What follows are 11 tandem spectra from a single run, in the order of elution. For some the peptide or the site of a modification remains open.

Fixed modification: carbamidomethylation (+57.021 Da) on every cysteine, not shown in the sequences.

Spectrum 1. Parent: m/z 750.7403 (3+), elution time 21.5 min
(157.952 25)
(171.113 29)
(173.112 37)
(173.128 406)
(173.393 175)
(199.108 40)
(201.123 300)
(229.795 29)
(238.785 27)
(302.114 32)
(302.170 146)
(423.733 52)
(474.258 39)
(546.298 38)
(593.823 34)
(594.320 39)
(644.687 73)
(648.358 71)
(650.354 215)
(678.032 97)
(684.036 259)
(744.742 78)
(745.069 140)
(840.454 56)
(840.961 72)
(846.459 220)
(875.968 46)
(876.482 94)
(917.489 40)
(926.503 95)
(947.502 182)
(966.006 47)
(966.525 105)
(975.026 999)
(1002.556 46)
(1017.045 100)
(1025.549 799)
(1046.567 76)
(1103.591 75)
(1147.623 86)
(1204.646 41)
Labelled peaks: 648.358 [y6]; 846.459 [y8 +PT]; 423.733 [y8(2+)]; 947.502 [y9 +T]; 474.258 [y9(2+)]; 1046.567 [y10 +V]; 1147.623 [y11 +T]; 840.454 [y16(2+)]; 875.968 [y17(2+) +A]; 926.503 [y18(2+) +T]; 975.026 [y19(2+) +P]; 650.354 [y19(3+)]; 1025.549 [y20(2+) +T]; 684.036 [y20(3+)]; 201.123 [b2 +TV]; 302.170 [b3 +T]; 1103.591 [b11]; 1204.646 [b12 +T]; 917.489 [y18-H2O(2+)]; 966.006 [y19-H2O(2+)]; 966.525 [y19-NH3(2+)]; 1017.045 [y20-NH3(2+)]; 593.823 [b12-H2O(2+)]; 594.320 [b12-NH3(2+)]; 173.128 [a2]; 744.742 [precursor-H2O(3+)]; 745.069 [precursor-NH3(3+)]; 171.113 [internal TP-CO]; 199.108 [internal TP]; 840.961 [y16(2+) M+1]
Candidates, best first:
1) TVTPTATTTTKTVTPTPTTTTK | 90%

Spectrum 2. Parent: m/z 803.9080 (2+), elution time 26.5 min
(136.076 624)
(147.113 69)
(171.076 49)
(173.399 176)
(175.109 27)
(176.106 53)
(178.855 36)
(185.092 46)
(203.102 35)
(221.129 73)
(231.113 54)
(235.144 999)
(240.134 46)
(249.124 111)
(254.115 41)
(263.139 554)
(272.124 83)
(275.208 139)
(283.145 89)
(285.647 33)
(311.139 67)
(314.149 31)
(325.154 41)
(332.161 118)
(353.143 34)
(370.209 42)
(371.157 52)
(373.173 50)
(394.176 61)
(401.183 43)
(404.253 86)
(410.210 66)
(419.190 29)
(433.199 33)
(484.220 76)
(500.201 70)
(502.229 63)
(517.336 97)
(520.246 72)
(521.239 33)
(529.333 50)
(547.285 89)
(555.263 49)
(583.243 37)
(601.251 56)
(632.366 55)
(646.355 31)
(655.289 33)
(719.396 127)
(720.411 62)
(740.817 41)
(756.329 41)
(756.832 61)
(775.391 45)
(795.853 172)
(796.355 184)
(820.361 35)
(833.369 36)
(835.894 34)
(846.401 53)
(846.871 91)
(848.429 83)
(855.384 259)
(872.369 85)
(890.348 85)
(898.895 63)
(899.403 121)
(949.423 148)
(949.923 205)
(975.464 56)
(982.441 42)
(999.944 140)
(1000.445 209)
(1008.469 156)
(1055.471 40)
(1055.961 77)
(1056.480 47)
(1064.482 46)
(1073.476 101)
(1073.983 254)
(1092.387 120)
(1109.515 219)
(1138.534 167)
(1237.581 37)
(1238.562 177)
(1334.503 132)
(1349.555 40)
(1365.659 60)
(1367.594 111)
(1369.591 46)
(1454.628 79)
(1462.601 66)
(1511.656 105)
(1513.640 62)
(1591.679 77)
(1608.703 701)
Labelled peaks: 547.285 [y5]; 646.355 [y6 +V]; 775.391 [y7 +E]; 975.464 [y9 +EA]; 1138.534 [y10 +Y]; 1237.581 [y11 +V]; 1365.659 [y12 +Q]; 370.209 [b3 +IQQ]; 332.161 [y3-NH3]; 433.199 [y4-NH3]; 136.076 [imm. Y]
Candidates, best first:
1) IQQVYEAEVPTSSR | 90%

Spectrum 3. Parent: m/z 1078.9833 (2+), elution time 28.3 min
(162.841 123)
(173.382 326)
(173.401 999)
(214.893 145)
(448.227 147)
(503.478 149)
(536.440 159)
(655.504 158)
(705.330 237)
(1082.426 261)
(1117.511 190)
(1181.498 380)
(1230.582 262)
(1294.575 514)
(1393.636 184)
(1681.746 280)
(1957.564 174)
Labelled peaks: 705.330 [y6]; 1082.426 [y9 +M(+15.99)DD]; 1181.498 [y10 +V]; 1294.575 [y11 +I]; 1393.636 [y12 +V]; 1681.746 [y16]; 1230.582 [y11-CH4SO]
Candidates, best first:
1) AGSM(+15.99)LGSGSVIVM(+15.99)DDSSCPVR | 90%

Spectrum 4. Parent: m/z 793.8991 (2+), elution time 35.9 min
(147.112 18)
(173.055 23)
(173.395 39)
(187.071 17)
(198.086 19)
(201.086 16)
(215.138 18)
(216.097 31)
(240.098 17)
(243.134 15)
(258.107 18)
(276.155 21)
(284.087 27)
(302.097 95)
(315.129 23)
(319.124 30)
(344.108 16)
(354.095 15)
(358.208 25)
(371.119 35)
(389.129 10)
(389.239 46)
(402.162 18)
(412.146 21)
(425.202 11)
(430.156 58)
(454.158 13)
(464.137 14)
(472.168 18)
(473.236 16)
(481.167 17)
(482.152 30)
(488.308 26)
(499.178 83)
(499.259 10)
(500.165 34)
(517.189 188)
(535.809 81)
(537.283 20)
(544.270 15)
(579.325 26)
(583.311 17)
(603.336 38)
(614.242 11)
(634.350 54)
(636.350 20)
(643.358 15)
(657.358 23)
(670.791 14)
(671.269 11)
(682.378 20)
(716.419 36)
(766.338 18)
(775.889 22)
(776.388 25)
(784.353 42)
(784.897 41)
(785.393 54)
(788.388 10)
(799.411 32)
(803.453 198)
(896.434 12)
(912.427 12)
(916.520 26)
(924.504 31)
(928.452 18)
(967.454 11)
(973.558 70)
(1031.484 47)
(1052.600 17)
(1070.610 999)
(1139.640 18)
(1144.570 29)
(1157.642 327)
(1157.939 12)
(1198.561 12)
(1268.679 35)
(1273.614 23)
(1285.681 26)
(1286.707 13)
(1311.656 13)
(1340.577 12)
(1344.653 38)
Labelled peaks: 147.112 [y1 +K]; 276.155 [y2 +E]; 389.239 [y3 +L]; 488.308 [y4 +V]; 603.336 [y5 +D]; 716.419 [y6 +L]; 803.453 [y7 +S]; 973.558 [y9 +GI]; 1070.610 [y10 +P]; 535.809 [y10(2+)]; 1157.642 [y11 +S]; 579.325 [y11(2+)]; 643.358 [y12(2+) +Q]; 173.055 [b2 +DG]; 302.097 [b3 +E]; 430.156 [b4 +Q]; 517.189 [b5 +S]; 614.242 [b6 +P]; 671.269 [b7 +G]; 784.353 [b8 +I]; 1198.561 [b12]; 1311.656 [b13 +L]; 1052.600 [y10-H2O]; 1139.640 [y11-H2O]; 1268.679 [y12-NH3]; 634.350 [y12-H2O(2+)]; 284.087 [b3-H2O]; 412.146 [b4-H2O]; 499.178 [b5-H2O]; 500.165 [b5-NH3]; 766.338 [b8-H2O]; 402.162 [a4]; 784.897 [precursor-H2O(2+)]; 785.393 [precursor-NH3(2+)]; 187.071 [internal GE]; 198.086 [internal QS-H2O]; 215.138 [internal LE-CO]; 216.097 [internal QS]; 240.098 [internal EQ-H2O]; 243.134 [internal LE]; 258.107 [internal EQ]; 315.129 [internal GEQ]; 583.311 [internal PGISLD]
Candidates, best first:
1) DGEQSPGISLDVLEK | 99%
Apparently also in the isolation window: IAAHQM(+15.99)EVAEEDLEYVGASFR (3+), giving 636.350 [y6]; 799.411 [y7]; 896.434 [b8]; 928.452 [y8]; 1340.577 [b12]

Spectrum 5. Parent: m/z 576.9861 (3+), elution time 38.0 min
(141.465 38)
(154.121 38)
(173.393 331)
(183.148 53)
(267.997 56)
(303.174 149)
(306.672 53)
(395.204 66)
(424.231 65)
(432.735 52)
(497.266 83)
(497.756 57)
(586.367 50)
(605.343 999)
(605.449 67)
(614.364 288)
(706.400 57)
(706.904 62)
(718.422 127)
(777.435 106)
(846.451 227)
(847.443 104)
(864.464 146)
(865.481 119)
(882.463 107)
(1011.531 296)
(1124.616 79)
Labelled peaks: 395.204 [y3 +GYR]; 605.343 [y5 +PL]; 303.174 [y5(2+)]; 718.422 [y6 +L]; 865.481 [y7 +F]; 614.364 [b6]; 777.435 [b7 +Y]; 864.464 [b8 +S]; 432.735 [b8(2+)]; 1011.531 [b9 +F]; 1124.616 [b10 +L]; 846.451 [b8-H2O]; 847.443 [b8-NH3]; 497.266 [b9-H2O(2+)]; 497.756 [b9-NH3(2+)]; 586.367 [a6]
Candidates, best first:
1) RLTSGVYSFLPLGYR | 90%

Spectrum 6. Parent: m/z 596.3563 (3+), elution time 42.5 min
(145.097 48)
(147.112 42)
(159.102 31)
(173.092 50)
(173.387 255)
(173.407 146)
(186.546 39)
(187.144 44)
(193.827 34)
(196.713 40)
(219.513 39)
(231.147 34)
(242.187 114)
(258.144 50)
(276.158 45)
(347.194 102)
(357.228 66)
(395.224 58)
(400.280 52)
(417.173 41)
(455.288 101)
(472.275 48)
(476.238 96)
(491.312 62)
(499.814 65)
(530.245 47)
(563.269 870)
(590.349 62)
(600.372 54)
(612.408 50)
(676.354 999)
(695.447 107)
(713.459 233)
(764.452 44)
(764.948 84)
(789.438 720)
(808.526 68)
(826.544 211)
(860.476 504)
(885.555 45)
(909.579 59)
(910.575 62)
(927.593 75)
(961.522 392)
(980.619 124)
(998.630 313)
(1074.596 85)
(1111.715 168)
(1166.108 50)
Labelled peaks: 147.112 [y1 +K]; 276.158 [y2 +E]; 347.194 [y3 +A]; 476.238 [y4 +E]; 563.269 [y5 +S]; 676.354 [y6 +L]; 789.438 [y7 +L]; 395.224 [y7(2+)]; 860.476 [y8 +A]; 961.522 [y9 +T]; 1074.596 [y10 +L]; 242.187 [b2 +LK]; 612.408 [b6]; 713.459 [b7 +T]; 357.228 [b7(2+)]; 826.544 [b8 +L]; 927.593 [b9 +T]; 998.630 [b10 +A]; 499.814 [b10(2+)]; 1111.715 [b11 +L]; 258.144 [y2-H2O]; 695.447 [b7-H2O]; 808.526 [b8-H2O]; 909.579 [b9-H2O]; 910.575 [b9-NH3]; 455.288 [b9-H2O(2+)]; 980.619 [b10-H2O]; 590.349 [precursor-H2O(3+)]; 145.097 [internal TA-CO]; 173.092 [internal TA]
Candidates, best first:
1) LKLGSLTLTALLSEAEK | 99%

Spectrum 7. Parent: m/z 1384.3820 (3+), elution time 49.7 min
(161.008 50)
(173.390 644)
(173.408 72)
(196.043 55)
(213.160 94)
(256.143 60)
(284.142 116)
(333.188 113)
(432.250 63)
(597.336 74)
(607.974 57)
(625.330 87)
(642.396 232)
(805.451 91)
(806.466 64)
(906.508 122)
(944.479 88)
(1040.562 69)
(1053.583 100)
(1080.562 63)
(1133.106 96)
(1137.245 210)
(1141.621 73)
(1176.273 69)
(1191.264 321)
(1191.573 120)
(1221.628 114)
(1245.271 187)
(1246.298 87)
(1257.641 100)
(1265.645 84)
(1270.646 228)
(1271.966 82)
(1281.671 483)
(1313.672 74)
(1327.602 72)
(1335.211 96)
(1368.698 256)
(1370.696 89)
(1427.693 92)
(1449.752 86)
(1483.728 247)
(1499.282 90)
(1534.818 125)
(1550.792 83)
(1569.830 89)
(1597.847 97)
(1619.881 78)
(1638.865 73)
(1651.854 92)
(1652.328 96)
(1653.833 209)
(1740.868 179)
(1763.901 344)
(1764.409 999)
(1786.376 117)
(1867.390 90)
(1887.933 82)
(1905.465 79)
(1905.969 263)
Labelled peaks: 333.188 [y3 +GTR]; 432.250 [y4 +V]; 642.396 [y6 +PL]; 805.451 [y7 +Y]; 906.508 [y8 +T]; 1053.583 [y9 +F]; 1281.671 [y11 +PM]; 1368.698 [y12 +S]; 1483.728 [y13 +D]; 1653.833 [y15 +GL]; 1740.868 [y16 +S]; 1887.933 [y17 +F]; 944.479 [y17(2+)]; 1313.672 [y25(2+)]; 1569.830 [y30(2+)]; 1763.901 [y33(2+) +PQY]; 1905.465 [y35(2+) +PW]; 1270.646 [y35(3+)]; 213.160 [b2 +VI]; 625.330 [b5 +EPW]; 1638.865 [b14]; 1040.562 [b19(2+)]; 597.336 [a5]; 1764.409 [y33(2+) M+1]; 1905.969 [y35(2+) M+1]
Candidates, best first:
1) VIEPWPQYAAVDRLPVGSTIAFSGLDSPMFTYPLVGTR | 99%

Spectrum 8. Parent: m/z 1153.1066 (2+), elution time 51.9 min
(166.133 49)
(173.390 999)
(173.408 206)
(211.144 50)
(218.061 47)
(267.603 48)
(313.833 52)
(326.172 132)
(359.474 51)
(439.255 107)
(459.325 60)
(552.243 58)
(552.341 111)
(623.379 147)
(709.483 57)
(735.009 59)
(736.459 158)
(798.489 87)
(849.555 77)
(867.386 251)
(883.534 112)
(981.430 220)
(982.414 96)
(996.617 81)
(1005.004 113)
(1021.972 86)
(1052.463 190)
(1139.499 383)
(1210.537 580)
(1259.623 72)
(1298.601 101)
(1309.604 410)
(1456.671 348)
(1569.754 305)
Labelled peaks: 867.386 [y7]; 981.430 [y8 +N]; 1052.463 [y9 +A]; 1139.499 [y10 +S]; 1210.537 [y11 +A]; 1309.604 [y12 +V]; 1456.671 [y13 +F]; 1569.754 [y14 +L]; 623.379 [b6]; 736.459 [b7 +I]; 849.555 [b8 +L]; 996.617 [b9 +F]; 211.144 [internal LP]; 326.172 [internal PLD]; 439.255 [internal LPLD]; 552.341 [internal PLDIL]
Candidates, best first:
1) IALPLDILFVASANPEDYTSR | 90%

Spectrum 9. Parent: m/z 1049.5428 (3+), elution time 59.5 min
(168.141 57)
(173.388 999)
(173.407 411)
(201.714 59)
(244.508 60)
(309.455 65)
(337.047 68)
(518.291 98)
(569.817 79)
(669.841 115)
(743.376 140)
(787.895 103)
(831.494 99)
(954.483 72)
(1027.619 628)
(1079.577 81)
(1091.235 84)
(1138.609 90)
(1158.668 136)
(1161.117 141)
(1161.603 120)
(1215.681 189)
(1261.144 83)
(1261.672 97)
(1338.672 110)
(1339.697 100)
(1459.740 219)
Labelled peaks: 518.291 [y6]; 831.494 [y9 +TLV]; 1027.619 [y11 +PV]; 1158.668 [y12 +M]; 1215.681 [y13 +G]; 1459.740 [y15 +DE]; 954.483 [b11]; 1138.609 [b13 +LA]; 1338.672 [b15-H2O]
Candidates, best first:
1) APTDGGVAALTLAMSFAIDEGMPVTLVSGLGGK | 90%

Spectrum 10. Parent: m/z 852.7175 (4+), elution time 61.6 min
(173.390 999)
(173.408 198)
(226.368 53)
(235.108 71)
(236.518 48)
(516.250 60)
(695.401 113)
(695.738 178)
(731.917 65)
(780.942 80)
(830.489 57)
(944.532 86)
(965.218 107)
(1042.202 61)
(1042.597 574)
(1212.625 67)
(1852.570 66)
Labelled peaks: 780.942 [y16(2+)]; 830.489 [y17(2+) +V]; 944.532 [y19(2+) +DL]; 1042.597 [y21(2+) +PV]; 695.401 [y21(3+)]; 516.250 [b5]; 235.108 [a2]; 695.738 [y21(3+) M+1]
Candidates, best first:
1) DFPGVPEGVVDVIPVDLVVGAILTAAAHPPESVK | 60%

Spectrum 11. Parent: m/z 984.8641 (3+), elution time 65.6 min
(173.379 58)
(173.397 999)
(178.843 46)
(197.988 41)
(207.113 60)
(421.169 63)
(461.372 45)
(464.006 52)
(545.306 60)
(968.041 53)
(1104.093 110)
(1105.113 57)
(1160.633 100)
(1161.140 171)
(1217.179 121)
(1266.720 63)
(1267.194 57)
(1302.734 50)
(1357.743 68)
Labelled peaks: 545.306 [y5]; 1104.093 [y19(2+)]; 1160.633 [y20(2+) +I]; 1217.179 [y21(2+) +L]; 1266.720 [y22(2+) +V]; 421.169 [b4]; 207.113 [a2]; 1161.140 [y20(2+) M+1]
Candidates, best first:
1) SFDAVLICLVLEHVIELDEVLAEVAR | 60%

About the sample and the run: Organism of origin: Ferrimicrobium acidiphilum DSM 19497. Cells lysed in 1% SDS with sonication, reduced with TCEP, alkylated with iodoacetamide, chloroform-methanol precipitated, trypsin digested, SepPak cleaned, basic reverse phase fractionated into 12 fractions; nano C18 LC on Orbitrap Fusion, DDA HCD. Recorded for this sample: run type: fraction series; strain: DSM 19497; material: cells; fraction: basic reverse phase fraction 06. Proteolysis was carried out with trypsin. Recorded with HCD fragmentation (instrument: Orbitrap Fusion).